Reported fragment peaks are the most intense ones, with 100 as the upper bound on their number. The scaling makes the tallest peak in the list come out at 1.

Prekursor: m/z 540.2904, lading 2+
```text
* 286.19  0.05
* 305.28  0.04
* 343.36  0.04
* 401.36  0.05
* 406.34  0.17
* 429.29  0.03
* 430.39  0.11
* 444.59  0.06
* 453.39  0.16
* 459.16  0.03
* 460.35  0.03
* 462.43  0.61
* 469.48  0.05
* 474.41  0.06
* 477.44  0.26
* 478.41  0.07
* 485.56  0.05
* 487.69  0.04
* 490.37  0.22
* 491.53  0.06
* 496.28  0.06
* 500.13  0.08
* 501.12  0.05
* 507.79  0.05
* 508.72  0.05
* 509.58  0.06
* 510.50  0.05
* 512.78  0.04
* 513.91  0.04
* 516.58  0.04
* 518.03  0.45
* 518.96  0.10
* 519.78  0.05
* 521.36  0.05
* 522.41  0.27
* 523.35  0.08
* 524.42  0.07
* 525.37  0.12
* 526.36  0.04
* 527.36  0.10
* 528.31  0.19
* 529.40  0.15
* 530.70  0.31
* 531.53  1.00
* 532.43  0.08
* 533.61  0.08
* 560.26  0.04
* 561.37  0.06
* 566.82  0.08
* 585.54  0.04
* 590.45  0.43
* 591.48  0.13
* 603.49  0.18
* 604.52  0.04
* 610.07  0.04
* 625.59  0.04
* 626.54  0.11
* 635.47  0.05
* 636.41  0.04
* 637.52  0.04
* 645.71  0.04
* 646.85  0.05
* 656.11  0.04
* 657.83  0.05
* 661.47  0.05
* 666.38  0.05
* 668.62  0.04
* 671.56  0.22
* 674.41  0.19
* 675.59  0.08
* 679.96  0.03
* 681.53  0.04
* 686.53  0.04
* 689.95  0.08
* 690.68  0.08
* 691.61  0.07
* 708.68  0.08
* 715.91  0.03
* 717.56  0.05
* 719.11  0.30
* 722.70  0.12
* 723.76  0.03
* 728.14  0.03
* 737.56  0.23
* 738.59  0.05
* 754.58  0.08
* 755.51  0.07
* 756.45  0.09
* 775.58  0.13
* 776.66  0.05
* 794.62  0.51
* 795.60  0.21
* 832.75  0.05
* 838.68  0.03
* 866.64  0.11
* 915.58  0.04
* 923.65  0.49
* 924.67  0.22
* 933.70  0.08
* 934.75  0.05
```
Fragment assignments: 286.19 -> b3, 305.28 -> y3, 343.36 -> b4, 406.34 -> y4, 462.43 -> y9 2+, 477.44 -> y5, 478.41 -> y5 M+1, 490.37 -> b5, 491.53 -> b5 M+1, 531.53 -> parent-H2O 2+, 585.54 -> b6-H2O, 590.45 -> y6, 591.48 -> y6 M+1, 603.49 -> b6, 604.52 -> b6 M+1, 674.41 -> b7, 675.59 -> b7 M+1, 737.56 -> y7, 738.59 -> y7 M+1, 775.58 -> b8, 794.62 -> y8, 795.60 -> y8 M+1, 915.58 -> b10-H2O, 923.65 -> y9, 924.67 -> y9 M+1, 933.70 -> b10, 934.75 -> b10 M+1
Ranking:
* GVEGFIATGTK, firm
Elemental formula: C48H78N12O16; Calculated mass: 1078.5659 Da; Mass error: +0.3 ppm; Matched intensity: 49%; Backbone bonds with an ion: 8 of 10; Neutral mass: 1078.566 Da; Residues the ladder does not order: G1-V2, G9-T10

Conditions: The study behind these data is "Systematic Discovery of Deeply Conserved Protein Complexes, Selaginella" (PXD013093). The sample analysed here came from Selaginella moellendorffii. Recorded for this sample: run type: fraction series; material: green tissue; extract: native protein extract, size exclusion chromatography; fraction: SEC fraction 06. The digest was prepared with trypsin. The peptides were measured on Orbitrap Fusion Lumos. Fragment masses are of low resolution, good to about 0.5 m/z.